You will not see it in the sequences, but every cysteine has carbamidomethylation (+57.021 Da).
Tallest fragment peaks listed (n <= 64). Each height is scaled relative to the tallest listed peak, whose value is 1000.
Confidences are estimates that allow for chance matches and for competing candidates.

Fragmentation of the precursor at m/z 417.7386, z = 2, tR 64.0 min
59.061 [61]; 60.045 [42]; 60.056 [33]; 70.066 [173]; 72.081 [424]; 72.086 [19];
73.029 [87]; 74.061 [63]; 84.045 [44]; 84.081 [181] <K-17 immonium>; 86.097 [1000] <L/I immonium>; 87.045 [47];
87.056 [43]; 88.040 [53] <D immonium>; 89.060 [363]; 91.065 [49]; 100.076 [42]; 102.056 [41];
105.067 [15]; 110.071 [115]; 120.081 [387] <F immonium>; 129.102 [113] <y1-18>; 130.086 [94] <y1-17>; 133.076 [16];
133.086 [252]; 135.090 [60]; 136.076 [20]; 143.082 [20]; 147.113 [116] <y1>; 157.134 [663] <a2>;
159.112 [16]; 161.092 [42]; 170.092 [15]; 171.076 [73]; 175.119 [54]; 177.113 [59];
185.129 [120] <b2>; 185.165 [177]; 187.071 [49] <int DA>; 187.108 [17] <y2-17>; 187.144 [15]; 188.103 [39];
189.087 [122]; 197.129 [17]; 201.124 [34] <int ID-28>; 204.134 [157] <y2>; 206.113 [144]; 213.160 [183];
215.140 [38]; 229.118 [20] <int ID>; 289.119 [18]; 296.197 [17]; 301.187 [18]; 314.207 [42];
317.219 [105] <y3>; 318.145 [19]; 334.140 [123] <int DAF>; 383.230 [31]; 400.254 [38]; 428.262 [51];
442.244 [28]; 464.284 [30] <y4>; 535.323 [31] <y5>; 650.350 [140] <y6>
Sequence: AIDAFLGK (0.99)
Precursor error: -2.5 ppm
Matched intensity: 51%
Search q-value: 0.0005
Precursor neutral mass: 833.463 Da

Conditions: Sample species: Taeniopygia guttata. Experimental condition: run type: fraction series; extract: RIPA buffer protein extract, SDS-PAGE in-gel tryptic digest. Digestion of the proteins employed trypsin. For these measurements the instrument was Q Exactive and fragmentation was done by HCD.